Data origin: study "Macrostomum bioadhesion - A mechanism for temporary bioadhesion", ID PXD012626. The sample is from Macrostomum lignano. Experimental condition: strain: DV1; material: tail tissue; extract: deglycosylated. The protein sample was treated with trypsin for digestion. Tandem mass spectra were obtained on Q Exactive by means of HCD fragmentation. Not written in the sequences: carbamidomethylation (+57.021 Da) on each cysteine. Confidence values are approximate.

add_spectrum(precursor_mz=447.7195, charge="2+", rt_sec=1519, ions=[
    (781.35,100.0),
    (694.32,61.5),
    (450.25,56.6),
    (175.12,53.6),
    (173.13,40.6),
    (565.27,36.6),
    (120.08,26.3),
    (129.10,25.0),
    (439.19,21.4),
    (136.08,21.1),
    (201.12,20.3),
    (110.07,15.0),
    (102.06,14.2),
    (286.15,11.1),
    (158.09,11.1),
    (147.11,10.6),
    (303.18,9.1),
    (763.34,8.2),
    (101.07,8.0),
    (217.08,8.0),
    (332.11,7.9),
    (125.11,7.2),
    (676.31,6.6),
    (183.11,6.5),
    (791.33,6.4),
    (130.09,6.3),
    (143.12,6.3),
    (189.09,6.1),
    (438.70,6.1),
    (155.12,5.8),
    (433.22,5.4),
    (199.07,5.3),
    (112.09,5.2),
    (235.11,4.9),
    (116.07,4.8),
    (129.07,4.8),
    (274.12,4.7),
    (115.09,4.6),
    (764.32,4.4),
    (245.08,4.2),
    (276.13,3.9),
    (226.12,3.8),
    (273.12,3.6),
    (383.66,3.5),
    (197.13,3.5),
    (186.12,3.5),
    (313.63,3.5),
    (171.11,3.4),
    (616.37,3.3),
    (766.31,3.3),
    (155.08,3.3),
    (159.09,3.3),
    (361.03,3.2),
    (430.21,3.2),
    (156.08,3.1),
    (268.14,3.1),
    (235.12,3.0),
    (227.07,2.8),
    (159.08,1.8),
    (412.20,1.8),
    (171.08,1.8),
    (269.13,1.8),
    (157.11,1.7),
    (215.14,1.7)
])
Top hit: LSEDFQR - 99%
PTMs: none | Elemental formula: C38H59N11O14 | Calculated mass: 893.4243 Da | Precursor error: +0.2 ppm | Neutral mass: 893.424 Da
Labelled peaks:
  101.07 imm(Q)
  102.06 imm(E)
  112.09 imm(R-NH3)
  120.08 imm(F)
  157.11 y1-H2O
  158.09 y1-NH3
  173.13 a2
  175.12 y1
  183.11 b2-H2O
  189.09 internal SE-CO
  199.07 internal SE-H2O
  201.12 b2
  217.08 internal SE
  227.07 internal ED-H2O
  245.08 internal ED
  276.13 internal FQ
  286.15 y2-NH3
  303.18 y2
  332.11 internal SED
  433.22 y3-NH3
  450.25 y3
  565.27 y4
  676.31 y5-H2O
  694.32 y5
  763.34 y6-H2O
  764.32 y6-NH3
  781.35 y6